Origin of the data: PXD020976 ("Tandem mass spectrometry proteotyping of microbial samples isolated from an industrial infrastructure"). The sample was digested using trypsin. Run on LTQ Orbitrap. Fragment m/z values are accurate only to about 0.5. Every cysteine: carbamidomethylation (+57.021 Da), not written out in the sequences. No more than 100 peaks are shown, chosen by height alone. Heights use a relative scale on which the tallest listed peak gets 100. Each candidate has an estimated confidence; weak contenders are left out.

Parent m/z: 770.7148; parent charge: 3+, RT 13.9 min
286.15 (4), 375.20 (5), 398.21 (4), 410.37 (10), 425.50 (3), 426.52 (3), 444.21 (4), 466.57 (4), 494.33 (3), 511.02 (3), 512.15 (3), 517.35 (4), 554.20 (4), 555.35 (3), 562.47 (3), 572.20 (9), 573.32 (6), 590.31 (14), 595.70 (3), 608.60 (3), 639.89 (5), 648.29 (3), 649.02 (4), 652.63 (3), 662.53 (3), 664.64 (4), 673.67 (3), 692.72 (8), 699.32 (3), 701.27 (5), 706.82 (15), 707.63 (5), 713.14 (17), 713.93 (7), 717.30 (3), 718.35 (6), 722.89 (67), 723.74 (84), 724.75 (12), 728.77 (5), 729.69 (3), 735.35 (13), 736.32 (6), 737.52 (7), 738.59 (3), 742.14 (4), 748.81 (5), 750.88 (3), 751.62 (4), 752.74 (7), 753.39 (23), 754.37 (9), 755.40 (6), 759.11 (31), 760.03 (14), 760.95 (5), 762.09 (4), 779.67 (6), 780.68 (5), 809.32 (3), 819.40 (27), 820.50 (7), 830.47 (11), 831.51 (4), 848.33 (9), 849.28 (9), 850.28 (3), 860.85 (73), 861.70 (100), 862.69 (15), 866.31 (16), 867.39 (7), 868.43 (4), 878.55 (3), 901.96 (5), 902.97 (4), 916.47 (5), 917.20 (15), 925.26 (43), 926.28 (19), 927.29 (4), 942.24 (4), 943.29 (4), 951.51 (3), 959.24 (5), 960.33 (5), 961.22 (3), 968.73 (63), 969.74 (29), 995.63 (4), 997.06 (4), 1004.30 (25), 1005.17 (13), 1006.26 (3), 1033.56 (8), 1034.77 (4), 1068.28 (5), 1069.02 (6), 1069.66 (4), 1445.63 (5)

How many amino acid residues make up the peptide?
Peptide length = 20 residues.

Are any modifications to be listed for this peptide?
The answer is no.

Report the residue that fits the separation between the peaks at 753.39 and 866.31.
The spacing of 112.92 matches leucine or isoleucine (L/I), whose residue mass is 113.08.

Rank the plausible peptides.
  SSEASQYLPNTVTIPCHHIR, 0.99

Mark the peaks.
| m/z | ion |
|---|---|
| 286.15 | b3-H2O |
| 375.20 | b4 |
| 410.37 | y6^2+ |
| 562.47 | y4 |
| 572.20 | b6-H2O |
| 590.31 | b6 |
| 706.82 | y18-H2O^3+ or b19-H2O^3+ |
| 713.14 | y18^3+ or b19^3+ |
| 722.89 | y12^2+ |
| 735.35 | b7-H2O |
| 753.39 | b7 |
| 754.37 | b7 iso1 |
| 779.67 | y13^2+ |
| 819.40 | y6 |
| 820.50 | y6 iso1 |
| 848.33 | b8-H2O |
| 860.85 | y14^2+ |
| 866.31 | b8 |
| 867.39 | b8 iso1 |
| 925.26 | y15^2+ |
| 968.73 | y16^2+ |
| 1004.30 | y17^2+ |
| 1033.56 | y8 |

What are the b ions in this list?
b4, b6, b7 and b8.

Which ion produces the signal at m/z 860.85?
For m/z 860.85, the assignment is y14^2+: the last 14 residues (YLPNTVTIPCHHIR), charge 2+.

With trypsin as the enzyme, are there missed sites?
No missed sites.